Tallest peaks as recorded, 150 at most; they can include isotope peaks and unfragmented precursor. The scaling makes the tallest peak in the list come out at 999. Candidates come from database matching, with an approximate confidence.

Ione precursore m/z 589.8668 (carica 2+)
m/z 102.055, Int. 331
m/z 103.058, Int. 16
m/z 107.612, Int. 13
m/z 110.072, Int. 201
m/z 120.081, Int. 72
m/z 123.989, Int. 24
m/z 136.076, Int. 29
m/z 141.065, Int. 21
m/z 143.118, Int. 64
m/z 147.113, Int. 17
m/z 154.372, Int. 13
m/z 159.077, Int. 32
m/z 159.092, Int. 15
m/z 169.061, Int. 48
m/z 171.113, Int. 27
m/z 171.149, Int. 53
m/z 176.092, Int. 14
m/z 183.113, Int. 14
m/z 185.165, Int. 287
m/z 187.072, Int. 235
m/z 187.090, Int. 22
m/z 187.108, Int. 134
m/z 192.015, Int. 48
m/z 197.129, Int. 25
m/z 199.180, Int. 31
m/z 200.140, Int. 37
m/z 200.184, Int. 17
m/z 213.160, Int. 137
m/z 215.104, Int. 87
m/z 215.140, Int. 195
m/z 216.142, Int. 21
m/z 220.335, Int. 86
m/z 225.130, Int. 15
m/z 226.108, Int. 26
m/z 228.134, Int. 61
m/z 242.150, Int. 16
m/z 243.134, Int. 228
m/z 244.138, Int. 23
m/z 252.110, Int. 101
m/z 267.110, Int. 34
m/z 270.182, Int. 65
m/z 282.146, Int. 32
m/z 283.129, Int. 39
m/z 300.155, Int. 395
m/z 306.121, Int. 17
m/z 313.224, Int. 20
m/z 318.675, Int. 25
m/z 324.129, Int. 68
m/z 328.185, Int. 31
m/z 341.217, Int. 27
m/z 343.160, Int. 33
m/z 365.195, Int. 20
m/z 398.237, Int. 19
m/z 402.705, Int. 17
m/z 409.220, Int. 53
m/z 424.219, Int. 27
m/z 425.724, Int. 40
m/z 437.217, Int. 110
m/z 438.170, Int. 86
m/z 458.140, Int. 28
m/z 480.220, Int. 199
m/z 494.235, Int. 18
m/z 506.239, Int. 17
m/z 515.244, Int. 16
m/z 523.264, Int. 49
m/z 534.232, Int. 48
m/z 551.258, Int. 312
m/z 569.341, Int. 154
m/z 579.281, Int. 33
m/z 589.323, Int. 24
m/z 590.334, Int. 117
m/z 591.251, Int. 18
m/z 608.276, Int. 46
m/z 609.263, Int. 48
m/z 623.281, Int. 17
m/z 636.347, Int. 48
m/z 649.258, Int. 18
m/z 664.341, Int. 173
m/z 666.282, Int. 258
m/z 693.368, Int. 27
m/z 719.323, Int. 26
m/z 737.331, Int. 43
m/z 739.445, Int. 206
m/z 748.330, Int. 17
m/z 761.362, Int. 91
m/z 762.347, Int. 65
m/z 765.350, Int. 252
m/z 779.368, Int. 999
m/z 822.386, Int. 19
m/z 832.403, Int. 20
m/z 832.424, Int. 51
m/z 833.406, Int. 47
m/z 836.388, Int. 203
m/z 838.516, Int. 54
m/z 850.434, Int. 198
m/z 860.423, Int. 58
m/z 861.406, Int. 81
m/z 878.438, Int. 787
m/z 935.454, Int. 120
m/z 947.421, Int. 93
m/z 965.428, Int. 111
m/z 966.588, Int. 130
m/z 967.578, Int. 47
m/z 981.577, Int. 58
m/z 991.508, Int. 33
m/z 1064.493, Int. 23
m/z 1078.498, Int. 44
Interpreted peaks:
a2: 185.165
y7: 739.445
y5: 569.341
b2: 213.160
y10: 966.588
b3: 270.182
y8: 838.516
b4: 341.217
a4: 313.224
Match: LVGAVGLPSPLR
Certainty: probable, 90%
Molecular formula: C54H95N15O14
Matched intensity: 11%
Bond coverage: 5 of 11
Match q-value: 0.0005
Measured neutral mass: 1177.719 Da

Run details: The peptides result from digestion with trypsin. MS/MS acquired on Orbitrap Fusion. Multiply charged fragments may be listed at their singly charged m/z, since the data were charge-deconvoluted.